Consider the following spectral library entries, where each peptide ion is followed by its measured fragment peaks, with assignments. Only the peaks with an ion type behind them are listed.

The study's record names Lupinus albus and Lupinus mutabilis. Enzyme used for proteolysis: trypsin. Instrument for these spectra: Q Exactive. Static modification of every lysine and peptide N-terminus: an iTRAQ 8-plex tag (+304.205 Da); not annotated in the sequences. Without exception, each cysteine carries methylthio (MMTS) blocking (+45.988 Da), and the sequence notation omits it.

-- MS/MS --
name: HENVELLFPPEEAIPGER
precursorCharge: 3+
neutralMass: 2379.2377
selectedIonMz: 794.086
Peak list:
457.238 | 100 b5^2
547.780 | 95 y10^2
1094.549 | 81 y10
513.780 | 76 b6^2
997.497 | 47 y9
1026.551 | 30 b6
1139.635 | 28 b7
913.466 | 27 b5
392.714 | 20 b4^2
499.254 | 18 y9^2
343.183 | 17 b3^2
1286.704 | 16 b8
771.401 | 14 y7
1241.616 | 13 y11
642.360 | 11 y6
900.443 | 10 y8
571.318 | 10 b2
175.119 | 9 y1
685.354 | 8 b3
784.420 | 8 b4
637.319 | 8 int PPEEAI
570.320 | 8 b7^2
305.212 | 7 whole tag
524.236 | 7 int PPEEA
427.183 | 6 int PEEA
453.200 | 5 int PPEE
1258.710 | 5 a8
504.772 | 4 b6-18^2
1076.531 | 4 y10-18
448.229 | 4 b5-18^2
1111.637 | 3 a7
286.163 | 3 b2^2
1008.533 | 3 b6-18
Confidence in the match: confident

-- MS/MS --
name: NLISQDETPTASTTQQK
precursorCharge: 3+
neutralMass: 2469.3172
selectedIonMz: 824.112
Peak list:
645.423 | 100 b3
451.320 | 98 y1
1205.631 | 89 b8
532.339 | 68 b2
1104.584 | 55 b7
305.213 | 49 whole tag
975.540 | 48 b6
996.559 | 48 y6
419.254 | 46 b1
562.345 | 45 y2-17
1265.704 | 41 y9
808.483 | 37 y4
909.531 | 30 y5
1187.621 | 29 b8-18
633.354 | 28 y9^2
860.515 | 24 b5
707.437 | 22 y3
732.457 | 21 b4
690.410 | 18 y3-17
1067.607 | 18 y7
504.344 | 15 a2
1177.632 | 14 a8
331.127 | 14 int SQD
Confidence in the match: confident

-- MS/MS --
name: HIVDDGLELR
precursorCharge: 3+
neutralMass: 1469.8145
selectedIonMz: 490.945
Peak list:
442.273 | 100 b1
221.641 | 71 b1^2
817.407 | 53 y7
305.212 | 51 whole tag
916.474 | 49 y8
587.355 | 47 y5
414.277 | 28 a1
702.379 | 27 y6
175.120 | 25 y1
278.182 | 22 b2^2
300.157 | 13 int GLE
102.056 | 12 immonium E
1029.561 | 10 y9
Confidence in the match: confident